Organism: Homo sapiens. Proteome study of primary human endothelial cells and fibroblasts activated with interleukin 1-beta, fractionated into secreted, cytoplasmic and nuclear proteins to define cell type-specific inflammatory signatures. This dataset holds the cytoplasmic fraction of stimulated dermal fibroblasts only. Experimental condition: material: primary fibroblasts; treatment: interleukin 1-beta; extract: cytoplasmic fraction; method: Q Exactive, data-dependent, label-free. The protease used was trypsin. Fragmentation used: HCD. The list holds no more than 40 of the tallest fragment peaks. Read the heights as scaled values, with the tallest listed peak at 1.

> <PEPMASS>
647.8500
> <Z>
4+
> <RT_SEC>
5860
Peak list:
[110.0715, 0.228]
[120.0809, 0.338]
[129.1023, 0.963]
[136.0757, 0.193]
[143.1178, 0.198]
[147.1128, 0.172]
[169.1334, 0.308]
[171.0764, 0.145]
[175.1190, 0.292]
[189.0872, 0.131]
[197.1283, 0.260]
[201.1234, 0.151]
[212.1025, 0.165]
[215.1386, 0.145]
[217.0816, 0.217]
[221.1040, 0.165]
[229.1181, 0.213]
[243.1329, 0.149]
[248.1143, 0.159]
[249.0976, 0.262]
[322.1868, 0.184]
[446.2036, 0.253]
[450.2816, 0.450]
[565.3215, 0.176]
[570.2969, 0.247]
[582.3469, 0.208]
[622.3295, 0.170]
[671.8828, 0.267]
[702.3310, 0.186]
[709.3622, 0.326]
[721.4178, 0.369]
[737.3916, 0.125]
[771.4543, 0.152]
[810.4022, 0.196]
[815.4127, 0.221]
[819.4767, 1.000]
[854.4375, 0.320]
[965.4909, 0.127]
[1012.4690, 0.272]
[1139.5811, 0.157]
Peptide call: QHNSGPN(deam)SKPVVSFIAGLTAPPGRR
Conf.: speculative, 20%
Lower-ranked matches: QHN(deam)SGPNSKPVVSFIAGLTAPPGRR (speculative, 15%); QHNSGPNSKPVVSFIAGLTAPPGRR picked at isotope +1 (speculative, 15%)
Peak annotations for the first candidate:
175.1190 y1+
582.3469 y5+
671.8828 y13++
721.4178 y14++
819.4767 y16++
565.3215 y5-NH3+
248.1143 b2-H2O+
249.0976 b2-NH3+
110.0715 imm H
120.0809 imm F